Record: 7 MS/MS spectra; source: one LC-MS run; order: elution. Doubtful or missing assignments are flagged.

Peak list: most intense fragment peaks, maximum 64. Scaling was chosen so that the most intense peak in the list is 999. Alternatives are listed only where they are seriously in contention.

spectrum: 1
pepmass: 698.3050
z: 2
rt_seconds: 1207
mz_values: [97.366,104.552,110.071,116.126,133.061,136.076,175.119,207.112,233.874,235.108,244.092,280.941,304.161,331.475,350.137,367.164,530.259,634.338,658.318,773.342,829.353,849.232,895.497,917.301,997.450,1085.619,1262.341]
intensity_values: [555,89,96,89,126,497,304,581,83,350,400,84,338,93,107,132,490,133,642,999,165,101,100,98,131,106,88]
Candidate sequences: none found

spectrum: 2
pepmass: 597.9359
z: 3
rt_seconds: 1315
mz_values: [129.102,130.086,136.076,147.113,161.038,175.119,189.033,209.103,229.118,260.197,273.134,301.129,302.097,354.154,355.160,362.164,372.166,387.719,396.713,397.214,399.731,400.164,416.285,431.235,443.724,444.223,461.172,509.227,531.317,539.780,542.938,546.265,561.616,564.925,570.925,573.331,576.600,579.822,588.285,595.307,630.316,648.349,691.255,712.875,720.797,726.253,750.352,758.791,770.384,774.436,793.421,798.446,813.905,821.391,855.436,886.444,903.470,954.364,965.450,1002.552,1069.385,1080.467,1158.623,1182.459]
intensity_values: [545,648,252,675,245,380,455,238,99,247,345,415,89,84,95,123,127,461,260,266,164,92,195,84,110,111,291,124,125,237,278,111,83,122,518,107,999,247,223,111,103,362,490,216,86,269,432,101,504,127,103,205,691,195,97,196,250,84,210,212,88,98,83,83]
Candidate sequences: no peptide assigned

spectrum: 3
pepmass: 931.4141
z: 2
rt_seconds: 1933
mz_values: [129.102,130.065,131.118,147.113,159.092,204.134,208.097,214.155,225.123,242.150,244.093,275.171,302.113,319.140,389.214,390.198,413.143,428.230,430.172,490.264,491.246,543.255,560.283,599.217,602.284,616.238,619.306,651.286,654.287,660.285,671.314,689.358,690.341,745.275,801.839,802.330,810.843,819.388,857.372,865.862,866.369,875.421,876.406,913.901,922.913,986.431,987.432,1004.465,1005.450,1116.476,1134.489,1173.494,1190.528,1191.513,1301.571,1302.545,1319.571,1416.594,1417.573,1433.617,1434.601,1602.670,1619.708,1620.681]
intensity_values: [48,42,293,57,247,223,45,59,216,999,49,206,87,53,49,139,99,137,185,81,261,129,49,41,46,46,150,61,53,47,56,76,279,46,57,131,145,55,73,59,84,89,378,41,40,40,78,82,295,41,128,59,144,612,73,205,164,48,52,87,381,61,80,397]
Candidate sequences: none found
Seems to contain ions of: LQWDQGEEGEAQTNAGK (2+, m/z 930.92): y1 (147.113), y2 (204.134), b2 (242.150), y3 (275.171), y4 (389.214), b3 (428.230), y5 (490.264), b4 (543.255), b5 (671.314), y7 (689.358), y9 (875.421), y10 (1004.465), y12 (1190.528), y14 (1433.617)

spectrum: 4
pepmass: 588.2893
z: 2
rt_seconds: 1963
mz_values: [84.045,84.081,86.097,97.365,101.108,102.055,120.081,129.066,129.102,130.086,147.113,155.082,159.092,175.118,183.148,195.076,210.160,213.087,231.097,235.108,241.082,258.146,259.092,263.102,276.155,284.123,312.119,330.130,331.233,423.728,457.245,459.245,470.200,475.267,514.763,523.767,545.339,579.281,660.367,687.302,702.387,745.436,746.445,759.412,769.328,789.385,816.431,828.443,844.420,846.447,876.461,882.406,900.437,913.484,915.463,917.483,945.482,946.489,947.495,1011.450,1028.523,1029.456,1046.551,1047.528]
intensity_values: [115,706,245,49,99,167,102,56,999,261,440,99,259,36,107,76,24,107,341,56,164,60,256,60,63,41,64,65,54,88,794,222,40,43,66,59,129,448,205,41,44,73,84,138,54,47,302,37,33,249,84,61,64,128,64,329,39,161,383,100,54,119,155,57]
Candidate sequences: {"EEAWDRLEK": 0.90}
Elemental formula: C51H78N14O18 | Backbone bonds with an ion: 7 of 8 | Stretches of unproven order: R6-L7
Peak labels: y1 (147.113), y2 (276.155), y4 (545.339), y5 (660.367), y6 (846.447), y6^2 (423.728), y7 (917.483), y7^2 (459.245), y8^2 (523.767), b2 (259.092), b3 (330.130), b8 (1029.456), y1-H2O (129.102), y1-NH3 (130.086), y2-H2O (258.146), y6-H2O (828.443), y8-H2O (1028.523), y8-H2O^2 (514.763), b2-H2O (241.082), b3-H2O (312.119), b6-H2O (769.328), b7-H2O (882.406), b8-H2O (1011.450), a1 (102.055), a2 (231.097), parent-H2O^2 (579.281), immonium E-H2O (84.045), immonium K-NH3 (84.081), immonium L/I (86.097), immonium K (101.108), immonium W (159.092)

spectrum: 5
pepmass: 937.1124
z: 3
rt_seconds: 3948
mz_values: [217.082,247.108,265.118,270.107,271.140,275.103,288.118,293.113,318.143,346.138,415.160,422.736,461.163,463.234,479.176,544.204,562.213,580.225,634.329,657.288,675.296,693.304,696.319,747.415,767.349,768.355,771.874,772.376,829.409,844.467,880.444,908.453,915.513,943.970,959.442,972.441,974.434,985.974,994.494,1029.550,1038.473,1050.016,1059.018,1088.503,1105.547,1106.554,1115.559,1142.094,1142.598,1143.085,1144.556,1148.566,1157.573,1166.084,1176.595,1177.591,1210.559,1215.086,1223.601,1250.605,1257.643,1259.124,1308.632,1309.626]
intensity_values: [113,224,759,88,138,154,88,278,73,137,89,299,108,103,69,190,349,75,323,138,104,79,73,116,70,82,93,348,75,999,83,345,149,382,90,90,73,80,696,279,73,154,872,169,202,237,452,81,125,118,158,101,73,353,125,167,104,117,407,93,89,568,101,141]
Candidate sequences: not identified

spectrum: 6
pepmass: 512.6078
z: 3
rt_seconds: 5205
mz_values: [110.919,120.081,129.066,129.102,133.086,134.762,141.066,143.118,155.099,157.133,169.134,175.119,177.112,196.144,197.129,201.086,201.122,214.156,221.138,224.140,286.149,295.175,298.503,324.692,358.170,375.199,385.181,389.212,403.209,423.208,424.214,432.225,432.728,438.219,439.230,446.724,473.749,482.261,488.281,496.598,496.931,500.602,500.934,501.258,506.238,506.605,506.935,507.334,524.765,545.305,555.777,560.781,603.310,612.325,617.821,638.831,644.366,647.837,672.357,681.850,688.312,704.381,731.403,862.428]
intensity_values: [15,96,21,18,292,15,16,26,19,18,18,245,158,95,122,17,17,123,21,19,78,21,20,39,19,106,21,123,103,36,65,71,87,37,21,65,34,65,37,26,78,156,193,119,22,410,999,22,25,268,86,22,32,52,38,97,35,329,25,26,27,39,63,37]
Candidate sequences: no reliable match

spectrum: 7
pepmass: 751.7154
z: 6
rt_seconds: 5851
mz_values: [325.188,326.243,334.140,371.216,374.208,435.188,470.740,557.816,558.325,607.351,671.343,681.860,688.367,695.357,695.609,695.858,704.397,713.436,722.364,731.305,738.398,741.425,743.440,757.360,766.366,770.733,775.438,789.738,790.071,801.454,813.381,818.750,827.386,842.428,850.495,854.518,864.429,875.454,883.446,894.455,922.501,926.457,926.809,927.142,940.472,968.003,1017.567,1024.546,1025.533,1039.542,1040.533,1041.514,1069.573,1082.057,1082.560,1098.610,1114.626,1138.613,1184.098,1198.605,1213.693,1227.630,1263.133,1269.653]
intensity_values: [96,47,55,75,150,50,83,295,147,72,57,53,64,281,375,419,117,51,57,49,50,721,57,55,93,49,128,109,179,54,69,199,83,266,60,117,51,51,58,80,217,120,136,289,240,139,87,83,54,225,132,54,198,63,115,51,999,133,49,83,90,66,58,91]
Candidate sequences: not identified
Seems to contain ions of: VILDGEAGQGVVPYLPLDQLR (3+, m/z 751.41): b3 (326.243), y6 (741.425), b9 (883.446), b10 (940.472), y8 (1017.567), b11 (1039.542), y9 (1114.626), b12 (1138.613), y10 (1213.693)

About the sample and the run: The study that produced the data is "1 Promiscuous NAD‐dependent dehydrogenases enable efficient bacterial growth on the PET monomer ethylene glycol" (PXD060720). Source species: Paracoccus denitrificans SD1. Conditions of this sample: material: cells. Peptides were generated by digestion with trypsin. MS instrument: Orbitrap Exploris 480 | fragmentation: HCD.